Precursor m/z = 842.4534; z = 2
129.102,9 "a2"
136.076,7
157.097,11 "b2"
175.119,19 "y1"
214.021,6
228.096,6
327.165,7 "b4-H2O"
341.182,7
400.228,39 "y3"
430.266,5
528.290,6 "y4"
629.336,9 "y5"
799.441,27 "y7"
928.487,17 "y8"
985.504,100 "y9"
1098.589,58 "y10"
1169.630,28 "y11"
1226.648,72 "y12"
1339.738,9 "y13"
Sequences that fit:
1. VGSTLGALGEGLTQPQR	firm
Modified residues: none | Chemical formula: C71H122N22O25 | Precursor error: -1.7 ppm | Explained intensity: 93% | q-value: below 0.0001 | Stretches of unproven order: V1-G2, S3-T4, G11-L12, P15-Q16

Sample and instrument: The sample derives from Microbacterium sp. The sample: strain: HG3. Digestion of the proteins employed trypsin. Instrument = Q Exactive HF.